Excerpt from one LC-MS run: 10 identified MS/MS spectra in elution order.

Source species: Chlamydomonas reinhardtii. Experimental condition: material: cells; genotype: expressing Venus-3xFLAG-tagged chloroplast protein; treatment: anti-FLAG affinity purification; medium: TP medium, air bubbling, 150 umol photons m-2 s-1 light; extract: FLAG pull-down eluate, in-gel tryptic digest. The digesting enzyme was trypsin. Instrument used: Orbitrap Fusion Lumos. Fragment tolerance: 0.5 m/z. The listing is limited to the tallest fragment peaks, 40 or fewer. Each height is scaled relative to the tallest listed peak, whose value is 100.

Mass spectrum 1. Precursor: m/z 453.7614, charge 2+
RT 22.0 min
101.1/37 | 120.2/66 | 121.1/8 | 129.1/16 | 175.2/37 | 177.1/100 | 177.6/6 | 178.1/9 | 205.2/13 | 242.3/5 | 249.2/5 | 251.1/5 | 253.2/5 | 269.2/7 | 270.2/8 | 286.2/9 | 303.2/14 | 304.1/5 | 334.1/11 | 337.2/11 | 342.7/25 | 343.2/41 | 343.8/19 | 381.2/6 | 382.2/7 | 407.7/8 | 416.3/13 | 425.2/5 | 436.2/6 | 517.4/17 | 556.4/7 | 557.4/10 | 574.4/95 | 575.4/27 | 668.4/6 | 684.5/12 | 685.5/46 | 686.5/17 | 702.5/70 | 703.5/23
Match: GFQGTIKR (confident)
Fragment matches: [(175.2, "y1"), (303.2, "y2"), (416.3, "y3"), (517.4, "y4"), (574.4, "y5"), (702.5, "y6"), (425.2, "y7^2+"), (205.2, "b2"), (286.2, "y2-17"), (556.4, "y5-18"), (557.4, "y5-17"), (684.5, "y6-18"), (685.5, "y6-17"), (342.7, "y6-18^2+"), (177.1, "a2"), (120.2, "Imm-F"), (575.4, "y5 isotope"), (686.5, "y6-17 isotope"), (703.5, "y6 isotope")]

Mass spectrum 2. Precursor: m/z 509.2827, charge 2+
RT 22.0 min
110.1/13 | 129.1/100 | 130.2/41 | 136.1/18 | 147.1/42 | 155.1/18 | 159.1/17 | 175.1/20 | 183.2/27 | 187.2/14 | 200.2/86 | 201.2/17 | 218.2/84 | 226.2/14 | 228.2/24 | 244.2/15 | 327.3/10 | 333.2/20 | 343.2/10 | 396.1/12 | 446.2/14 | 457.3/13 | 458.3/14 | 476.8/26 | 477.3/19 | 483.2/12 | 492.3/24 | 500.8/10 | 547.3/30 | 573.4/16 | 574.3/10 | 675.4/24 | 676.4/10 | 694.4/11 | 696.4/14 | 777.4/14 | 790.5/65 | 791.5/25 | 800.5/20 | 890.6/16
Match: NLDKTIDAK (confident)
Fragment matches: [(147.1, "y1"), (218.2, "y2"), (333.2, "y3"), (446.2, "y4"), (547.3, "y5"), (675.4, "y6"), (790.5, "y7"), (228.2, "b2"), (343.2, "b3"), (800.5, "b7"), (129.1, "y1-18"), (200.2, "a2"), (676.4, "y6 isotope"), (791.5, "y7 isotope")]

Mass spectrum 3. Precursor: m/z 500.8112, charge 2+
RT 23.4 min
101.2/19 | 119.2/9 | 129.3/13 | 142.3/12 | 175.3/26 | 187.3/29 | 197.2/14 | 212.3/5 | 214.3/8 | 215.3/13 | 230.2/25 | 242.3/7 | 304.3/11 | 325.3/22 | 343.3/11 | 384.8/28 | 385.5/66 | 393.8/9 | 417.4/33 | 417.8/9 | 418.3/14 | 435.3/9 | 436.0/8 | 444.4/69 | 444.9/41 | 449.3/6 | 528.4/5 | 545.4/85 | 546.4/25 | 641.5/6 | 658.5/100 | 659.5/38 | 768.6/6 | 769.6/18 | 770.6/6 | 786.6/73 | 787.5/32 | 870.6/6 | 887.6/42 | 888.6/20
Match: ITQIKIER (confident)
Fragment matches: [(175.3, "y1"), (304.3, "y2"), (417.4, "y3"), (545.4, "y4"), (658.5, "y5"), (786.6, "y6"), (393.8, "y6^2+"), (887.6, "y7"), (444.4, "y7^2+"), (215.3, "b2"), (343.3, "b3"), (528.4, "y4-17"), (641.5, "y5-17"), (768.6, "y6-18"), (769.6, "y6-17"), (384.8, "y6-18^2+"), (870.6, "y7-17"), (435.3, "y7-18^2+"), (197.2, "b2-18"), (325.3, "b3-18"), (187.3, "a2"), (546.4, "y4 isotope"), (659.5, "y5 isotope"), (770.6, "y6-17 isotope"), (787.5, "y6 isotope"), (888.6, "y7 isotope")]

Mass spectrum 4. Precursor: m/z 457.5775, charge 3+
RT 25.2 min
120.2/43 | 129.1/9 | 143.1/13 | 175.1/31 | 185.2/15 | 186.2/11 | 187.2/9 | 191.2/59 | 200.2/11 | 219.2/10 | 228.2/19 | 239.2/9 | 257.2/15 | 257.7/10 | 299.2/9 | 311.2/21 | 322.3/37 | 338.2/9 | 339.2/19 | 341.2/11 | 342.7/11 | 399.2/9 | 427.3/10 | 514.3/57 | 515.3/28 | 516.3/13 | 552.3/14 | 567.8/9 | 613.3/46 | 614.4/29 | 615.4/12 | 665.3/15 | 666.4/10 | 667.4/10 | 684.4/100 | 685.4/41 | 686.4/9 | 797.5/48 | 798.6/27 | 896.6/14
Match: AFQGAVIAVSHDR (confident)
Fragment matches: [(175.1, "y1"), (427.3, "y3"), (514.3, "y4"), (257.7, "y4^2+"), (613.3, "y5"), (684.4, "y6"), (797.5, "y7"), (399.2, "y7^2+"), (896.6, "y8"), (219.2, "b2"), (667.4, "y6-17"), (567.8, "y11-18^2+"), (191.2, "a2"), (342.7, "y6^2+ or y10^3+"), (120.2, "Imm-F"), (685.4, "y6 isotope"), (798.6, "y7 isotope")]

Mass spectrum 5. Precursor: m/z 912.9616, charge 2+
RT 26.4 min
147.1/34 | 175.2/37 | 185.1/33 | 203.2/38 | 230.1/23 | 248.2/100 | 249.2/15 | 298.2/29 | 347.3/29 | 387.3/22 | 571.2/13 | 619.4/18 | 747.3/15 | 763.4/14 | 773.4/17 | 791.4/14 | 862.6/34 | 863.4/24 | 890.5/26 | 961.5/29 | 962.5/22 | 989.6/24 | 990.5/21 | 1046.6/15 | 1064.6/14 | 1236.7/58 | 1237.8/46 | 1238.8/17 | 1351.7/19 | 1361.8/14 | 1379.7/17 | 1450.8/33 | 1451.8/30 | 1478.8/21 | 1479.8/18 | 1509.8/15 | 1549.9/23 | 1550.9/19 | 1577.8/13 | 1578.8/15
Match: TTLGTDPERFC[+57.0215]TVVTK (confident)
Fragment matches: [(147.1, "y1"), (248.2, "y2"), (347.3, "y3"), (1236.7, "y10"), (1351.7, "y11"), (1509.8, "y13"), (862.6, "y15^2+"), (203.2, "b2"), (1379.7, "b12"), (1478.8, "b13"), (1577.8, "b14"), (230.1, "y2-18"), (185.1, "b2-18"), (298.2, "b3-18"), (571.2, "b6-18"), (1361.8, "b12-18"), (175.2, "a2"), (1450.8, "a13"), (1237.8, "y10 isotope"), (1479.8, "b13 isotope"), (1578.8, "b14 isotope")]

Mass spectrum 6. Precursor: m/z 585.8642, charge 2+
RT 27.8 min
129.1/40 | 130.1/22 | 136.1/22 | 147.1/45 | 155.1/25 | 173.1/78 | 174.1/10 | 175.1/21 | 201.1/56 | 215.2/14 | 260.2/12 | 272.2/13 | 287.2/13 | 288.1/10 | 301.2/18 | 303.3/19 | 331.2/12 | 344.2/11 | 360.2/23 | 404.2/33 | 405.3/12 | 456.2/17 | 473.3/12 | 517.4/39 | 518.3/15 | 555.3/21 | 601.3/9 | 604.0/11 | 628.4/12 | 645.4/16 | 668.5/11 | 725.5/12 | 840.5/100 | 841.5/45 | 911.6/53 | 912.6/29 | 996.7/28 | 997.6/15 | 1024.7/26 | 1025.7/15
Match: VRISVLGDALK (confident)
Fragment matches: [(147.1, "y1"), (260.2, "y2"), (331.2, "y3"), (456.2, "b4"), (555.3, "b5"), (668.5, "b6"), (725.5, "b7"), (840.5, "b8"), (911.6, "b9"), (1024.7, "b10"), (129.1, "y1-18"), (996.7, "a10"), (841.5, "b8 isotope"), (912.6, "b9 isotope"), (1025.7, "b10 isotope")]

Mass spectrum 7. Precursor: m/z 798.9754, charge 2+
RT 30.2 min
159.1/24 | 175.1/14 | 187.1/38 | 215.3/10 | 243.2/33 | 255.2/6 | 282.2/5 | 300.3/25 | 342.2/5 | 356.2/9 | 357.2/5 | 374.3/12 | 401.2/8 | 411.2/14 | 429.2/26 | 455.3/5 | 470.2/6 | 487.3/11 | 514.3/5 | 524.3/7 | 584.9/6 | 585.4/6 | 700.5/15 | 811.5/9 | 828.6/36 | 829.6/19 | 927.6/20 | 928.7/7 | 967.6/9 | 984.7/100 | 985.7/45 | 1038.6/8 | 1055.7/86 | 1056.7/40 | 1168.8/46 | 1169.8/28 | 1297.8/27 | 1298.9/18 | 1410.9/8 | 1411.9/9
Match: SVLELAGVQNVLAKR (confident)
Fragment matches: [(175.1, "y1"), (374.3, "y3"), (487.3, "y4"), (700.5, "y6"), (828.6, "y7"), (927.6, "y8"), (984.7, "y9"), (1055.7, "y10"), (1168.8, "y11"), (584.9, "y11^2+"), (1297.8, "y12"), (1410.9, "y13"), (187.1, "b2"), (300.3, "b3"), (429.2, "b4"), (470.2, "y4-17"), (811.5, "y7-17"), (967.6, "y9-17"), (1038.6, "y10-17"), (282.2, "b3-18"), (411.2, "b4-18"), (524.3, "b5-18"), (159.1, "a2"), (401.2, "a4"), (514.3, "a5"), (585.4, "a6"), (829.6, "y7 isotope"), (928.7, "y8 isotope"), (985.7, "y9 isotope"), (1056.7, "y10 isotope"), (1169.8, "y11 isotope"), (1298.9, "y12 isotope")]

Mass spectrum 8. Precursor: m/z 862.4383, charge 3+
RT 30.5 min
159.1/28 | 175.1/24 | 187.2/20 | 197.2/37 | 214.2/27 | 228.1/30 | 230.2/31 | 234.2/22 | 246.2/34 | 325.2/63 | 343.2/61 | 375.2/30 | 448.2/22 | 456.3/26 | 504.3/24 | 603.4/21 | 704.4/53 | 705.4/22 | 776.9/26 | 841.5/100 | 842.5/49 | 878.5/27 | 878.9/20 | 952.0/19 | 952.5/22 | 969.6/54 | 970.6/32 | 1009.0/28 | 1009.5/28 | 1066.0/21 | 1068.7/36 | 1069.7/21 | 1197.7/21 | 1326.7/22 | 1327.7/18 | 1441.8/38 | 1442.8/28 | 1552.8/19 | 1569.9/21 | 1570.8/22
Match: LTQLINFWQDEEVKHTVEEAR (confident)
Fragment matches: [(175.1, "y1"), (246.2, "y2"), (375.2, "y3"), (504.3, "y4"), (603.4, "y5"), (704.4, "y6"), (841.5, "y7"), (969.6, "y8"), (1068.7, "y9"), (1197.7, "y10"), (1326.7, "y11"), (1441.8, "y12"), (1569.9, "y13"), (878.5, "y14^2+"), (952.0, "y15^2+"), (1009.0, "y16^2+"), (343.2, "b3"), (456.3, "b4"), (228.1, "y2-18"), (1552.8, "y13-17"), (197.2, "b2-18"), (325.2, "b3-18"), (187.2, "a2"), (159.1, "Imm-W"), (705.4, "y6 isotope"), (842.5, "y7 isotope"), (970.6, "y8 isotope"), (1069.7, "y9 isotope"), (1327.7, "y11 isotope"), (1442.8, "y12 isotope"), (1570.8, "y13 isotope")]

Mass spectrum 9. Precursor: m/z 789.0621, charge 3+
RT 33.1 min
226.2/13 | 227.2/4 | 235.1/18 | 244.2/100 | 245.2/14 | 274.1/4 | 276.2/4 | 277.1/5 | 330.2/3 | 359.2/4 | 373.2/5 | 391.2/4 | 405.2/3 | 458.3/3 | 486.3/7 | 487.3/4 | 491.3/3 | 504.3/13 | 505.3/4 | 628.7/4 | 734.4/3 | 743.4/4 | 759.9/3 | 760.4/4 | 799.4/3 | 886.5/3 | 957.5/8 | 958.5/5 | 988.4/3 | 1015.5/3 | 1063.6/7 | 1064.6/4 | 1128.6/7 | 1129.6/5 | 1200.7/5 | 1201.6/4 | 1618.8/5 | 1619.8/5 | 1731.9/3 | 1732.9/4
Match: DFKLGSFLEQHSELFEVDPK (fairly confident)
Fragment matches: [(244.2, "y2"), (359.2, "y3"), (458.3, "y4"), (734.4, "y6"), (1063.6, "y9"), (1200.7, "y10"), (391.2, "b3"), (504.3, "b4"), (759.9, "b13^2+"), (226.2, "y2-18"), (373.2, "b3-18"), (486.3, "b4-18"), (235.1, "a2"), (505.3, "b4 isotope"), (1064.6, "y9 isotope"), (1201.6, "y10 isotope")]

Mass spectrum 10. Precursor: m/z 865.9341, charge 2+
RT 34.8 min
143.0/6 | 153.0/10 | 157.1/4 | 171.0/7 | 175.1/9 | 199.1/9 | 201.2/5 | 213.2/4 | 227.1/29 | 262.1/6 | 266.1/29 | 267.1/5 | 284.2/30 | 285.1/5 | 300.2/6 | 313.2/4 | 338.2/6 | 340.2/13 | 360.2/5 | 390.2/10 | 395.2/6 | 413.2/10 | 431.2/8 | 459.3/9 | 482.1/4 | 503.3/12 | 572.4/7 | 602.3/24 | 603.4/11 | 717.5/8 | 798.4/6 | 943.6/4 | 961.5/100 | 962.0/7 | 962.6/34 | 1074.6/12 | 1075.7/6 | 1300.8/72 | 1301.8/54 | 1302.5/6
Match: [+42.0106]-ASTEPELPFDVLQSR (confident)
Fragment matches: [(175.1, "y1"), (262.1, "y2"), (390.2, "y3"), (503.3, "y4"), (602.3, "y5"), (717.5, "y6"), (961.5, "y8"), (1074.6, "y9"), (1300.8, "y11"), (201.2, "b2"), (431.2, "b4"), (157.1, "y1-18"), (943.6, "y8-18"), (284.2, "b3-18"), (413.2, "b4-18"), (603.4, "y5 isotope"), (1075.7, "y9 isotope"), (1301.8, "y11 isotope")]